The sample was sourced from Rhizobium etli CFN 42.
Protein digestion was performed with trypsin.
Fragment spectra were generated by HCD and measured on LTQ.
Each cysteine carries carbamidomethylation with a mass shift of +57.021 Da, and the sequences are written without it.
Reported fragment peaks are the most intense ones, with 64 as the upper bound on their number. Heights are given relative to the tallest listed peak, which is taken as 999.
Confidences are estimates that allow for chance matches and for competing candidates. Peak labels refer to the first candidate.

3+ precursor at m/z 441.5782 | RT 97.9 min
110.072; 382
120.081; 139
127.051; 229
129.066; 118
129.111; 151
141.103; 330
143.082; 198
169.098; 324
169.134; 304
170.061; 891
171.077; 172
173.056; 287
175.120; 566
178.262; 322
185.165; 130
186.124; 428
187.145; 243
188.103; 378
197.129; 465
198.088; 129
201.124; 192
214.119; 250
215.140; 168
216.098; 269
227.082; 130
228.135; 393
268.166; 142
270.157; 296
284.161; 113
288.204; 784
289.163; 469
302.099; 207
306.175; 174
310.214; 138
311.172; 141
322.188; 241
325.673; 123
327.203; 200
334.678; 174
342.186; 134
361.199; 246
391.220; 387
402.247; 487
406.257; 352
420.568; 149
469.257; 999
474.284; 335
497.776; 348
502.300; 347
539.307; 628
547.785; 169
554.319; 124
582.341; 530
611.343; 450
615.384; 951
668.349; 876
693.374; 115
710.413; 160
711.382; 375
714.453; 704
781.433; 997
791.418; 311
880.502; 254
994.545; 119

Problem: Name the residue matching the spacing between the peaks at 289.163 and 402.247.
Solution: A gap of 113.084 fits leucine or isoleucine (L/I), residue mass 113.084.

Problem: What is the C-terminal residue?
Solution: Arginine, R.

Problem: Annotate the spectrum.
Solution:
ion	m/z
y1	175.120
y3	289.163
y4	402.247
y5	539.307
y5 2+	270.157
y6	668.349
y6 2+	334.678
y7	781.433
y7 2+	391.220
y8	880.502
y9	994.545
y9 2+	497.776
y10 2+	554.319
b2	216.098
y6-H2O 2+	325.673
b2-H2O	198.088
b3-H2O	311.172
a2	188.103
internal-LGG	228.135
internal-LNV	327.203
immonium H	110.072

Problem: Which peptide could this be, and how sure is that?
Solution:
  NTLNVIEHLGGR: near certain, 99%
Likely also present: APVLVDLR, charge 2, m/z 441.77; its peaks: b2 169.098, b3 268.166, y2 288.204, y4 502.300, y5 615.384, y6 714.453